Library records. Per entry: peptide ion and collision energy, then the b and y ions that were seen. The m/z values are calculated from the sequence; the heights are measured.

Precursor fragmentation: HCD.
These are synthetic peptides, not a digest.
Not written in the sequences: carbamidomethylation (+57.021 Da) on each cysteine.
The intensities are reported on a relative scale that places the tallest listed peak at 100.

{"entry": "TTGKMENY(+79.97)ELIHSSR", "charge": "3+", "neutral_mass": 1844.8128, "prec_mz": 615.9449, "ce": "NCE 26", "m_z": [203.103, 243.625, 262.151, 300.167, 349.183, 356.709, 388.219, 421.230, 486.242, 503.191, 519.260, 542.745, 567.712, 599.326, 599.766, 624.254, 648.302, 664.288, 712.410, 729.808, 749.326, 793.855, 822.366, 841.453, 872.890, 1134.417, 1247.501, 1360.585], "rel_int": [19, 33, 2, 16, 27, 13, 3, 2, 68, 7, 3, 6, 20, 35, 13, 13, 6, 15, 11, 54, 9, 9, 100, 3, 16, 19, 14, 10], "ion": ["b2", "y4^2+", "y2", "y5^2+", "y3", "y6^2+", "b4", "y7^2+", "y4", "b8^2+", "b5", "y8^2+", "b9^2+", "y5", "y9^2+", "b10^2+", "b6", "y10^2+", "y6", "y11^2+", "b12^2+", "y12^2+", "y13^2+", "y7", "y14^2+", "b9", "b10", "b11"]}

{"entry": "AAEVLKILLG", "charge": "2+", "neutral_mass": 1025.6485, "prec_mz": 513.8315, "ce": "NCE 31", "m_z": [143.081, 189.123, 272.124, 302.207, 306.689, 328.739, 363.231, 371.193, 378.273, 415.292, 419.773, 484.277, 543.386, 612.372, 656.471, 725.456, 755.539, 838.540, 884.582, 955.619], "rel_int": [100, 73, 92, 6, 1, 2, 3, 34, 2, 4, 2, 25, 41, 11, 69, 68, 35, 76, 20, 1], "ion": ["b2", "y2", "b3", "y3", "b6^2+", "y6^2+", "b7^2+", "b4", "y7^2+", "y4", "b8^2+", "b5", "y5", "b6", "y6", "b7", "y7", "b8", "y8", "y9"]}

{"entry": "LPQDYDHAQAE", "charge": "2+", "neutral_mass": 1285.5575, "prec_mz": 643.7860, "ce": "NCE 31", "m_z": [148.060, 211.144, 219.098, 347.156, 418.193, 435.193, 470.712, 534.741, 555.252, 587.244, 732.320, 833.342, 869.379, 940.416, 948.369, 1068.474, 1076.428, 1173.481], "rel_int": [21, 13, 20, 8, 6, 18, 13, 23, 6, 100, 8, 11, 10, 17, 32, 7, 22, 21], "ion": ["y1", "b2", "y2", "y3", "y4", "b7^2+", "b8^2+", "b9^2+", "y5", "y10^2+", "b6", "y7", "b7", "b8", "y8", "b9", "y9", "y10"]}

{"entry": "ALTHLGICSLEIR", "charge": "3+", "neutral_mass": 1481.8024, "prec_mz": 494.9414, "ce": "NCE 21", "m_z": [175.119, 185.128, 265.668, 288.203, 297.174, 309.184, 353.716, 389.200, 417.246, 423.235, 433.731, 445.742, 477.247, 530.330, 530.795, 533.789, 536.319, 593.341, 598.311, 599.324, 617.362, 649.848, 706.425, 777.392, 866.455, 947.498, 953.487, 1060.582], "rel_int": [3, 16, 6, 18, 2, 7, 6, 46, 47, 4, 25, 4, 10, 30, 2, 2, 3, 26, 3, 6, 92, 100, 52, 31, 7, 3, 10, 3], "ion": ["y1", "b2", "y4^2+", "y2", "b6^2+", "y5^2+", "b7^2+", "y6^2+", "y3", "b4", "b8^2+", "y7^2+", "b9^2+", "y4", "y9^2+", "b10^2+", "b5", "b6", "b11^2+", "y10^2+", "y5", "y11^2+", "b7", "y6", "b8", "y8", "b9", "y9"]}

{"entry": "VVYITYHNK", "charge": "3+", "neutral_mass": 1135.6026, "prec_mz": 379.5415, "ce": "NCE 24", "m_z": [147.113, 199.144, 261.156, 331.666, 362.207, 388.208, 398.215, 469.740, 475.292, 519.274, 561.278, 662.326, 775.410, 938.473], "rel_int": [6, 19, 9, 4, 13, 10, 12, 65, 25, 25, 12, 100, 38, 8], "ion": ["y1", "b2", "y2", "y5^2+", "b3", "y6^2+", "y3", "y7^2+", "b4", "y8^2+", "y4", "y5", "y6", "y7"]}

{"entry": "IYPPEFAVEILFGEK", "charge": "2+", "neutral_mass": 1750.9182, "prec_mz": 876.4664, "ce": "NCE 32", "m_z": [147.113, 277.155, 333.177, 480.245, 593.329, 641.340, 689.866, 706.413, 738.393, 835.456, 934.524, 1005.562, 1152.630, 1281.672, 1378.725, 1475.778, 1476.777], "rel_int": [7, 11, 14, 16, 11, 8, 11, 8, 100, 10, 12, 15, 13, 10, 14, 8, 7], "ion": ["y1", "b2", "y3", "y4", "y5", "y11^2+", "y12^2+", "y6", "y13^2+", "y7", "y8", "y9", "y10", "y11", "y12", "y13", "b13"]}